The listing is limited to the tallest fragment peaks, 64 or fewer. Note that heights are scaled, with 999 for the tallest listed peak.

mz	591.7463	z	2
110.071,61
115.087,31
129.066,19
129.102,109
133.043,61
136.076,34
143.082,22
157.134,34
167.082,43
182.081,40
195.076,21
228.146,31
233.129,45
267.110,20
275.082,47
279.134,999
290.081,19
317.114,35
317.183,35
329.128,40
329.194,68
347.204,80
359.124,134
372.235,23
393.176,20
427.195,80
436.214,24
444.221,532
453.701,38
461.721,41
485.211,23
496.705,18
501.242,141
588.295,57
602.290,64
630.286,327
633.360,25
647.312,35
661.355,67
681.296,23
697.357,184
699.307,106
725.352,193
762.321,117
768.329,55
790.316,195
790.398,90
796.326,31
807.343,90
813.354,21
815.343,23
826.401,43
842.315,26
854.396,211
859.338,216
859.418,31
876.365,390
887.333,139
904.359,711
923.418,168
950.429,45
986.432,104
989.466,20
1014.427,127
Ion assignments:
y1	182.081
y2	279.134
y3	393.176
b2	228.146
b3	329.194
b4	444.221
b5	501.242
b6	630.286
b7	790.316
b8	904.359
b4-NH3	427.195
b8-NH3	887.333
a6	602.290
a7	762.321
a8	876.365
internal C(+57.02)N	275.082
internal EC(+57.02)	290.081
immonium C(cam)	133.043
immonium Y	136.076
Candidates:
  RATN(+0.98)GEC(+57.02)NPY	0.99
Molecular formula: C47H71N15O19S
Calculated monoisotopic mass: 1181.4771 Da
Precursor mass error: +0.8 ppm
Explained intensity: 58%
Backbone bonds with an ion: 8 of 9
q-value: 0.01
Protein match: cathepsin X (cpz-2, P92005)
Residues: 317-326
Observed mass: 1181.478 Da

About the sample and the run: The material is from Caenorhabditis elegans. Experimental condition: strain: syp-4::ha(ie29); gfp::cosa-1(meIs8); genotype: HA-tagged SYP-4, GFP-tagged COSA-1; material: meiotic nuclei from germline; time: young adult (48 hours after L1); medium: peptone-enriched nematode growth medium with E. coli OP50; treatment: bait: anti-HA antibody (SYP-4::HA); extract: anti-HA immunoprecipitation, in-gel digestion. Digested with chymotrypsin.